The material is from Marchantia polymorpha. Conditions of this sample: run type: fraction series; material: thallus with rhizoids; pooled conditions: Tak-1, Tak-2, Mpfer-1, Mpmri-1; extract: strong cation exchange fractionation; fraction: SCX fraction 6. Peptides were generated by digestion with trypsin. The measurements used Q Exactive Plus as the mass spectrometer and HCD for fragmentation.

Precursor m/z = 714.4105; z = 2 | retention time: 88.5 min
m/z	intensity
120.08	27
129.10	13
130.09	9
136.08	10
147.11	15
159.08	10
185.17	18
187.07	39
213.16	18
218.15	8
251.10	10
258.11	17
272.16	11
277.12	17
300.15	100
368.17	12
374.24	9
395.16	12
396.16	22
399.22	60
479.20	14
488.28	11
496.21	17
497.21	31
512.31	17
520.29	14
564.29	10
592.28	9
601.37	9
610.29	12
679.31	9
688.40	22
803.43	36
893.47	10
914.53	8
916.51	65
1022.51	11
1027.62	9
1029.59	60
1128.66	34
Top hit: DAIVIIDSLNNIK
Probability: 0.99
Calculated monoisotopic mass: 1426.8031 Da | Precursor error: +2.3 ppm | Bonds covered: 10 of 12 | Taxon: Marchantia polymorpha | Observed mass: 1426.806 Da
Interpreted peaks:
120.08	27	unassigned
129.10	13	y1-H2O
130.09	9	y1-NH3
136.08	10	unassigned
147.11	15	y1
159.08	10	a2
185.17	18	internal IV-CO
187.07	39	b2
213.16	18	internal IV
218.15	8	unassigned
251.10	10	unassigned
258.11	17	unassigned
272.16	11	a3
277.12	17	unassigned
300.15	100	b3
368.17	12	unassigned
374.24	9	y3
395.16	12	unassigned
396.16	22	unassigned
399.22	60	b4
479.20	14	unassigned
488.28	11	y4
496.21	17	unassigned
497.21	31	unassigned
512.31	17	b5
520.29	14	unassigned
564.29	10	unassigned
592.28	9	unassigned
601.37	9	y5
610.29	12	unassigned
679.31	9	unassigned
688.40	22	y6
803.43	36	y7
893.47	10	unassigned
914.53	8	unassigned
916.51	65	y8
1022.51	11	unassigned
1027.62	9	unassigned
1029.59	60	y9
1128.66	34	y10